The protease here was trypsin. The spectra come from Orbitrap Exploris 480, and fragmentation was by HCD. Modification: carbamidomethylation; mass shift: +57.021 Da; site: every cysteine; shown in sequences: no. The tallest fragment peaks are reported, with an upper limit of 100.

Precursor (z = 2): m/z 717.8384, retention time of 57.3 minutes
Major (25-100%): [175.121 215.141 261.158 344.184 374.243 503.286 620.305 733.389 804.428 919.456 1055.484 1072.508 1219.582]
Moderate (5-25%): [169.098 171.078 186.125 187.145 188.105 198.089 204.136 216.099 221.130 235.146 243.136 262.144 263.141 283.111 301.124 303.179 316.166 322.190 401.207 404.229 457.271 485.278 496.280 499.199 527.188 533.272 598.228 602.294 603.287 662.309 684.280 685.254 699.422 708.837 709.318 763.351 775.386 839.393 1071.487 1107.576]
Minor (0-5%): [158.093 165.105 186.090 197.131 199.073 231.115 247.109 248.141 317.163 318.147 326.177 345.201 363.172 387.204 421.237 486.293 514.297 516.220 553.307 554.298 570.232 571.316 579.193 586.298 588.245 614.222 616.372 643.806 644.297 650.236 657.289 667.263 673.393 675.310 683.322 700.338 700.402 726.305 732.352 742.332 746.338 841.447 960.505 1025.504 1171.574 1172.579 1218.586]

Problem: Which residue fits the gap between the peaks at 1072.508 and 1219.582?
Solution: The gap equals 147.074 and corresponds to phenylalanine (F), which has a residue mass of 147.068.

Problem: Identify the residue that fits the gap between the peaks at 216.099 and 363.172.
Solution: Gap of 147.073 observed, consistent with residue mass 147.068 for phenylalanine (F).

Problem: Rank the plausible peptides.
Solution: NTFH(ox)DAISETQR
Match confidence: 90%

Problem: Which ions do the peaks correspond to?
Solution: {"175.121": "y1", "303.179": "y2", "404.229": "y3", "533.272": "y4", "620.305": "y5", "733.389": "y6", "804.428": "y7", "919.456": "y8", "1072.508": "y9", "1219.582": "y10", "216.099": "b2", "363.172": "b3", "516.220": "b4", "158.093": "y1-NH3", "387.204": "y3-NH3", "602.294": "y5-H2O", "1055.484": "y9-NH3", "198.089": "b2-H2O", "199.073": "b2-NH3", "499.199": "b4-NH3", "614.222": "b5-NH3", "684.280": "b6-H2O", "188.105": "a2", "708.837": "precursor-H2O 2+", "401.207": "AISE internal"}

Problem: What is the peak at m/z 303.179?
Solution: The peak at m/z 303.179 is assigned to y2, which represents the last 2 residues (QR), charge 1+.

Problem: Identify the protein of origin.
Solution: Egg-specific protein (693022, Q17219), residues 171 to 182.

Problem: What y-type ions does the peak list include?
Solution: y1, y2, y3, y4, y5, y6, y7, y8, y9 and y10.